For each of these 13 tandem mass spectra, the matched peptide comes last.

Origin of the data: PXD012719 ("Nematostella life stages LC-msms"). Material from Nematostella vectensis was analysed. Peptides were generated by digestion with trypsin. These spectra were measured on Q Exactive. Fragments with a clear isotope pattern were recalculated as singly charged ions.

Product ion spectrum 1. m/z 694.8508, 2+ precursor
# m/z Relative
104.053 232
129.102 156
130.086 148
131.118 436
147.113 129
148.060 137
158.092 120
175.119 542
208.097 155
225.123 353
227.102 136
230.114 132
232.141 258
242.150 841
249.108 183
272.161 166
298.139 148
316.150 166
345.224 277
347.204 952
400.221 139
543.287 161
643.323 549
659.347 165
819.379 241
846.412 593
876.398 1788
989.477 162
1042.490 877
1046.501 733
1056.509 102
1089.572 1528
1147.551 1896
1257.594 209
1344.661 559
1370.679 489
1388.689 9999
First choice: IQTGIGC[Carbamidomethyl]NAEIGR [99%]
Matched peaks: 158.092 y1-NH3 | 175.119 y1 | 225.123 b2-NH3 | 232.141 y2 | 242.150 b2 | 272.161 int. TGI | 345.224 y3 | 400.221 b4 | 659.347 y6 | 819.379 y7 | 876.398 y8 | 989.477 y9 | 1046.501 y10 | 1147.551 y11 | 1257.594 y12-H2O | 1388.689 prec

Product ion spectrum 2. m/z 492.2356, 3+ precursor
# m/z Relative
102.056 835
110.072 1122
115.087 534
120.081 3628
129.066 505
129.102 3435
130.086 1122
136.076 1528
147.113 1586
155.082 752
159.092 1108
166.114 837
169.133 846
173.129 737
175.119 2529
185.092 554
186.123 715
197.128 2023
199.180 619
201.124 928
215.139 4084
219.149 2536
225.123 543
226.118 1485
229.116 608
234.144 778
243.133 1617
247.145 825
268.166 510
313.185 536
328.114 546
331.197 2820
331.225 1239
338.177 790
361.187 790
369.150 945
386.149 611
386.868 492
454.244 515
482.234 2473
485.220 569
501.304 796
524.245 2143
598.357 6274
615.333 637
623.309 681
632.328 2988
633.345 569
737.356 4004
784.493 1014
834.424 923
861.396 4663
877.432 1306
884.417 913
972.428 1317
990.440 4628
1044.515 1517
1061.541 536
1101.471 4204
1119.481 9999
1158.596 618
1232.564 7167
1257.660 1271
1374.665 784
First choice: ELIEEGGDWDRR [99%]
Matched peaks: 102.056 a1 | 159.092 immonium W | 166.114 y2++ | 175.119 y1 | 215.139 a2 | 225.123 b2-H2O | 243.133 b2 | 632.328 y4 | 861.396 y7 | 972.428 y8-H2O | 990.440 y8 | 1101.471 y9-H2O | 1119.481 y9 | 1232.564 y10

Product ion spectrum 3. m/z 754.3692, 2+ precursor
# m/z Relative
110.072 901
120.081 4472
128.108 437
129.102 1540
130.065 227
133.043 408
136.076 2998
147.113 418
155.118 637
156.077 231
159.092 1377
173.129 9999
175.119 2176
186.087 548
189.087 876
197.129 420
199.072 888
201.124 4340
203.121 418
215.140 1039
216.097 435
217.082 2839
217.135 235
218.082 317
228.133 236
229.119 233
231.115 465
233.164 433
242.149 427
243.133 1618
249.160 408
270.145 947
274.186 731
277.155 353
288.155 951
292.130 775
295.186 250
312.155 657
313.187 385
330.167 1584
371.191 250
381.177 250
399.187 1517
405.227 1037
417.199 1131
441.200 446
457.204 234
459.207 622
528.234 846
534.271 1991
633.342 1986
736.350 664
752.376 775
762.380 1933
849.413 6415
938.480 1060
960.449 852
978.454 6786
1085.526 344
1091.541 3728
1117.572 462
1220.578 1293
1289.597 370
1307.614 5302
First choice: SISELESEVEMVR [99%]
Matched peaks: 173.129 a2 | 175.119 y1 | 189.087 int. SE-CO | 199.072 int. SE-H2O | 201.124 b2 | 203.121 int. MV-CO | 215.140 int. EL-CO | 217.082 int. SE | 218.082 int. SE 13C | 229.119 int. EV | 231.115 int. MV | 243.133 int. EL | 270.145 b3-H2O | 274.186 y2 | 288.155 b3 | 312.155 int. ISE-H2O | 330.167 int. ISE | 399.187 b4-H2O | 405.227 y3 | 417.199 b4 | 459.207 int. SELE | 534.271 y4 | 633.342 y5 | 762.380 y6 | 849.413 y7 | 960.449 y8-H2O | 978.454 y8 | 1091.541 y9 | 1220.578 y10 | 1289.597 y11-H2O | 1307.614 y11

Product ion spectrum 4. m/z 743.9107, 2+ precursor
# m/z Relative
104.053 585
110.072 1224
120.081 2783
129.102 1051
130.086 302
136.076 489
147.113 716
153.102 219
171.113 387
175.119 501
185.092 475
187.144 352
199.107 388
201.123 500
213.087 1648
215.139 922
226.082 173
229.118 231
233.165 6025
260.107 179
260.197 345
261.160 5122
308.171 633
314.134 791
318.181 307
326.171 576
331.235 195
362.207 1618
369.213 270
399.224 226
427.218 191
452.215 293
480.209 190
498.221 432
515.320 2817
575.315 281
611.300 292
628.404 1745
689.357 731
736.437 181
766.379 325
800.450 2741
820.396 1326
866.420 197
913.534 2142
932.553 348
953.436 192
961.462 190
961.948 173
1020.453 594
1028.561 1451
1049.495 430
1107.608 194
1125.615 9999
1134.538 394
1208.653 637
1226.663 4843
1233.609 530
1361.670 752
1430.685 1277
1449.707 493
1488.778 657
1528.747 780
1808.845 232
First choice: FITPDLGDLPSALK [99%]
Matched peaks: 120.081 immonium F | 129.102 y1-H2O | 130.086 y1-NH3 | 147.113 y1 | 171.113 int. LG | 185.092 int. PS | 187.144 int. IT-CO | 199.107 int. TP | 201.123 int. DL-CO | 213.087 int. PD | 215.139 int. IT | 229.118 int. DL | 233.165 a2 | 260.197 y2 | 261.160 b2 | 314.134 int. TPD | 326.171 int. PDL | 331.235 y3 | 362.207 b3 | 369.213 int. LPSA | 399.224 int. LGDL | 427.218 int. ITPD | 498.221 int. PDLGD | 515.320 y5 | 611.300 int. PDLGDL | 628.404 y6 | 800.450 y8 | 913.534 y9 | 1028.561 y10 | 1107.608 y11-H2O | 1125.615 y11 | 1208.653 y12-H2O | 1226.663 y12

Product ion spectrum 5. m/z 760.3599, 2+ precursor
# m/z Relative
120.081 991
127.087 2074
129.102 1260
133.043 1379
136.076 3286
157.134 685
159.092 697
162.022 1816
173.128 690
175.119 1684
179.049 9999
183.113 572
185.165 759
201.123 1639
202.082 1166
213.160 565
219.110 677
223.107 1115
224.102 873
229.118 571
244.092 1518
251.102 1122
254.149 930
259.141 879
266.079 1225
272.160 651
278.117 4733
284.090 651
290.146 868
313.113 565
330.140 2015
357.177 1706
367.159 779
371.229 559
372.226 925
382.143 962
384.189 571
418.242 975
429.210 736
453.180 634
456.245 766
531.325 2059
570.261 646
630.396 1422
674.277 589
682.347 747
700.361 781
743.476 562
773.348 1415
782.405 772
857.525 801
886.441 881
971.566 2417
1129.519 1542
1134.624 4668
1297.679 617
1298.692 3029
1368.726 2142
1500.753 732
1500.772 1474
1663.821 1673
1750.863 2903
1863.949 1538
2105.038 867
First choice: AGDLLVM[Oxidation]ADGDRDR [90%]
Matched peaks: 175.119 y1 | 244.092 b3 | 290.146 y2 | 357.177 b4

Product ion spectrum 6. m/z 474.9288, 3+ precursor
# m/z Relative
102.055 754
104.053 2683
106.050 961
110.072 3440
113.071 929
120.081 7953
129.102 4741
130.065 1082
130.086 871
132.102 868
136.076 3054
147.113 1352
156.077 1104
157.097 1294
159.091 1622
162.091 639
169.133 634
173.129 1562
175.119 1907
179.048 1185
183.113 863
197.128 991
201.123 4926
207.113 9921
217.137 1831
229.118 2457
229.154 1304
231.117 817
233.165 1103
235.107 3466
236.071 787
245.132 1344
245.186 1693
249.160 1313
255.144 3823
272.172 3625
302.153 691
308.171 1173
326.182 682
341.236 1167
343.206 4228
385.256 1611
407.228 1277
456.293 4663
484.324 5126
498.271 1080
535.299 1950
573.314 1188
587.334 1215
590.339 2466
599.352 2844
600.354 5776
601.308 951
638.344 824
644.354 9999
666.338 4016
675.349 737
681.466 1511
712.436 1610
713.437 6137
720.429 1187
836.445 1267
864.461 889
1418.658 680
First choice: GLHINMIGMIAPR [99%]
Matched peaks: 104.053 immonium M | 110.072 immonium H | 175.119 y1 | 255.144 y2-NH3 | 272.172 y2 | 302.153 int. MIG | 308.171 b3 | 326.182 y3-NH3 | 343.206 y3 | 456.293 y4 | 535.299 b5 | 587.334 y5 | 638.344 a6 | 644.354 y6 | 666.338 b6 | 836.445 b8

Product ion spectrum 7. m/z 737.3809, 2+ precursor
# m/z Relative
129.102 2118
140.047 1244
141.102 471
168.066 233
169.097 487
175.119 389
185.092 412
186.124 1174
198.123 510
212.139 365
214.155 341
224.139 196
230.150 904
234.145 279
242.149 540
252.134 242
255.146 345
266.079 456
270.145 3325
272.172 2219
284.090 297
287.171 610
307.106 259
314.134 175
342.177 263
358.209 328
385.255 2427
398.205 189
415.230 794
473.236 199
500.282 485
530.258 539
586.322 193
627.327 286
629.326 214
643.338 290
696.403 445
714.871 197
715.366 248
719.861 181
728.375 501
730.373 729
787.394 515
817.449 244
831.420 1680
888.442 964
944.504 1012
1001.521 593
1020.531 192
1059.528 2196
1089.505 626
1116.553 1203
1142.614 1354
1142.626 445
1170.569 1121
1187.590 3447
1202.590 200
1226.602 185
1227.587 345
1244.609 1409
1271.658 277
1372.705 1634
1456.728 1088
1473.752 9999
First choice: TTEPVEQAIRDSK [90%]
Matched peaks: 129.102 y1-H2O | 185.092 b2-H2O | 234.145 y2 | 314.134 b3-H2O | 627.327 y11-H2O++ | 728.375 prec-H2O++ | 817.449 y7 | 1142.614 y10 | 1271.658 y11 | 1372.705 y12 | 1473.752 prec

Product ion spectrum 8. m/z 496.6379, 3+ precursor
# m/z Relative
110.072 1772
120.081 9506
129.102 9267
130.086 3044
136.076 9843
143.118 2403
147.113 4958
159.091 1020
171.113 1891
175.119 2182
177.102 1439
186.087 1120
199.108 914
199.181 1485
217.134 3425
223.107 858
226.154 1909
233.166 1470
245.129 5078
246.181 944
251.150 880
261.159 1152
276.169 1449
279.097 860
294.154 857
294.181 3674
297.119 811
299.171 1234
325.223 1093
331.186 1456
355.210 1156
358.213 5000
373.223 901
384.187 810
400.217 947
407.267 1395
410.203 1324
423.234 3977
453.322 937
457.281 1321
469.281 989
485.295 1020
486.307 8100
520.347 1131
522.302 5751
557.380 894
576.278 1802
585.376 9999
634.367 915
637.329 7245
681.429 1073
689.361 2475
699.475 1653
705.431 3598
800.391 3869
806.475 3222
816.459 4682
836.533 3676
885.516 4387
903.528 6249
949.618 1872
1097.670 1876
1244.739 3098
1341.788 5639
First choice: KPFLVPTGQLIFK [99%]
Matched peaks: 120.081 immonium F | 129.102 y1-H2O | 130.086 y1-NH3 | 147.113 y1 | 171.113 int. PT-CO | 186.087 int. GQ | 199.108 int. PT | 217.134 int. PF-CO | 226.154 b2 | 233.166 int. FL-CO | 245.129 int. PF | 261.159 int. FL | 276.169 y2-H2O | 294.181 y2 | 299.171 int. GQL | 355.210 b3-H2O | 358.213 int. PFL | 373.223 b3 | 384.187 int. PTGQ | 400.217 int. TGQL | 407.267 y3 | 457.281 int. PFLV | 469.281 b4-NH3 | 486.307 b4 | 520.347 y4 | 557.380 a5 | 585.376 b5 | 705.431 y6 | 806.475 y7 | 885.516 y8-H2O | 903.528 y8 | 1097.670 y10-H2O | 1244.739 y11-H2O | 1341.788 b12

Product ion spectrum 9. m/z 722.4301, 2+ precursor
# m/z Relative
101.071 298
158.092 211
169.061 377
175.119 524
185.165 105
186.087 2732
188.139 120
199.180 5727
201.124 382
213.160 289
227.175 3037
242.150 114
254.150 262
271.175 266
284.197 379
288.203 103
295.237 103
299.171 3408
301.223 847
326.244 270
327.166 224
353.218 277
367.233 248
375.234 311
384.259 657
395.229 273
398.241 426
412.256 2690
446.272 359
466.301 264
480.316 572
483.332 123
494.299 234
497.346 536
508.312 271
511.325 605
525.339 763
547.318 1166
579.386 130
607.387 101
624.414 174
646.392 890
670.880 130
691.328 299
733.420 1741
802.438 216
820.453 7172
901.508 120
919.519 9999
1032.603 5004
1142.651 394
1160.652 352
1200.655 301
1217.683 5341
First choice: LIGQIVSSVTASLR [99%]
Matched peaks: 101.071 immonium Q | 158.092 y1-NH3 | 175.119 y1 | 185.165 int. IV-CO | 186.087 int. GQ | 199.180 a2 | 201.124 int. VT | 213.160 int. IV | 227.175 b2 | 242.150 int. QI | 271.175 y2-NH3 | 284.197 b3 | 288.203 y2 | 299.171 int. IGQ | 375.234 y3 | 384.259 a4 | 395.229 b4-NH3 | 398.241 int. GQIV | 412.256 b4 | 446.272 y4 | 497.346 a5 | 508.312 b5-NH3 | 525.339 b5 | 547.318 y5 | 607.387 b6-NH3 | 624.414 b6 | 646.392 y6 | 733.420 y7 | 802.438 y8-H2O | 820.453 y8 | 901.508 y9-H2O | 919.519 y9 | 1032.603 y10 | 1142.651 y11-H2O | 1160.652 y11 | 1200.655 y12-NH3 | 1217.683 y12

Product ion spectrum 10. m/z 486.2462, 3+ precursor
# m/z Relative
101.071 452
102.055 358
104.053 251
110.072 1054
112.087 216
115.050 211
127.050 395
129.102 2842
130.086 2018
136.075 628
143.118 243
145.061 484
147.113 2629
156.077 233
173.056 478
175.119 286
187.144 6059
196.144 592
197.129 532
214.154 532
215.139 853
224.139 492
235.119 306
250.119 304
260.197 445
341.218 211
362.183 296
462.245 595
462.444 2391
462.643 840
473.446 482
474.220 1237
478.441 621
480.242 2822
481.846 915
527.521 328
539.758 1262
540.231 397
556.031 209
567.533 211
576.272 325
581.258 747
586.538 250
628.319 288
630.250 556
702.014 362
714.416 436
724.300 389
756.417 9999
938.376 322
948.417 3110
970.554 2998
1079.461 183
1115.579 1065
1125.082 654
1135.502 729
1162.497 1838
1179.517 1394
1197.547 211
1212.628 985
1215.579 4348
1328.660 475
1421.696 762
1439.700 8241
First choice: QLHERGEDMTLK [90%]
Matched peaks: 101.071 a1 | 102.055 immonium E | 104.053 immonium M | 110.072 immonium H | 112.087 immonium R-NH3 | 129.102 y1-H2O | 130.086 y1-NH3 | 147.113 y1 | 214.154 a2 | 224.139 b2-H2O | 260.197 y2 | 362.183 b3-NH3 | 474.220 b8-H2O++ | 480.242 prec-H2O+++ | 539.758 y9++ | 540.231 b9-NH3++ | 948.417 b8-NH3 | 1079.461 b9-NH3 | 1179.517 b10-H2O | 1215.579 y10 | 1328.660 y11

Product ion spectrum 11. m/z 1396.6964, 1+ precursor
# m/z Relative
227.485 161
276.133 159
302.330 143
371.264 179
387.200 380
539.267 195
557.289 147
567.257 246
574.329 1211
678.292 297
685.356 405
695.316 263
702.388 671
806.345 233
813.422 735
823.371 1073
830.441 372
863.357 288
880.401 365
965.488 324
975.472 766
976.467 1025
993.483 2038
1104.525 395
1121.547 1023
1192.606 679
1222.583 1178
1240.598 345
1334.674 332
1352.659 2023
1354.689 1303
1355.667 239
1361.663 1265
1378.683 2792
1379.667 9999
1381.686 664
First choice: GFAQYQQGIQTR [99%]
Matched peaks: 276.133 b3 | 567.257 b5 | 574.329 y5 | 678.292 b6-NH3 | 685.356 y6-NH3 | 695.316 b6 | 702.388 y6 | 806.345 b7-NH3 | 813.422 y7-NH3 | 823.371 b7 | 830.441 y7 | 863.357 b8-NH3 | 880.401 b8 | 965.488 a9 | 975.472 b9-H2O | 976.467 b9-NH3 | 993.483 b9 | 1104.525 b10-NH3 | 1121.547 b10 | 1192.606 y10 | 1222.583 b11 | 1378.683 prec-H2O | 1379.667 prec-NH3

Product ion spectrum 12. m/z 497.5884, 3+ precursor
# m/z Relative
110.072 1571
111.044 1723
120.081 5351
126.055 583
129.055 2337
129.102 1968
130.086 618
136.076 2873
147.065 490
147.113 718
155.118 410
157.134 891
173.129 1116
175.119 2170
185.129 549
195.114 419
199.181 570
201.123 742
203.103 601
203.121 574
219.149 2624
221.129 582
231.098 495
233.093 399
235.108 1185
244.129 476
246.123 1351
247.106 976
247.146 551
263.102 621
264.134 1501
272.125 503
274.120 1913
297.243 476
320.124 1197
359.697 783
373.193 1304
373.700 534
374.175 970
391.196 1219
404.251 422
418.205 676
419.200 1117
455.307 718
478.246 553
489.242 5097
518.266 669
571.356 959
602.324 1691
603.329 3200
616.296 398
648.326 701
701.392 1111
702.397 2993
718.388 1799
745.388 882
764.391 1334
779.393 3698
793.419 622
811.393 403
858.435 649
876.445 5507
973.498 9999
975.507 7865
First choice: VFDGVPPPYDKEK [99%]
Matched peaks: 120.081 immonium F | 129.102 y1-H2O | 130.086 y1-NH3 | 136.076 immonium Y | 147.113 y1 | 219.149 a2 | 247.146 b2 | 272.125 int. DGV | 320.124 int. FDG | 404.251 y3 | 478.246 y8-H2O++ | 518.266 b5 | 779.393 y6 | 858.435 y7-H2O | 876.445 y7 | 973.498 y8

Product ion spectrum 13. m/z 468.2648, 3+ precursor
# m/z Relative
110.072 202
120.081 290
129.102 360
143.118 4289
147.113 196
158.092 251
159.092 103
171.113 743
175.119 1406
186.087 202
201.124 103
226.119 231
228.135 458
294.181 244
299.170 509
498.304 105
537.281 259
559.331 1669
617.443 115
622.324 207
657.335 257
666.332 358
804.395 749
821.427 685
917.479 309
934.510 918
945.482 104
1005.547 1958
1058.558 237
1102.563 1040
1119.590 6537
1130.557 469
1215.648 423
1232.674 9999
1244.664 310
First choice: GIINALFDRVER [99%]
Matched peaks: 120.081 immonium F | 143.118 a2 | 158.092 y1-NH3 | 171.113 b2 | 175.119 y1 | 186.087 int. NA | 228.135 int. IN | 299.170 int. INA | 559.331 y4 | 657.335 y5-NH3 | 804.395 y6-NH3 | 821.427 y6 | 917.479 y7-NH3 | 934.510 y7 | 1005.547 y8 | 1102.563 y9-NH3 | 1119.590 y9 | 1215.648 y10-NH3 | 1232.674 y10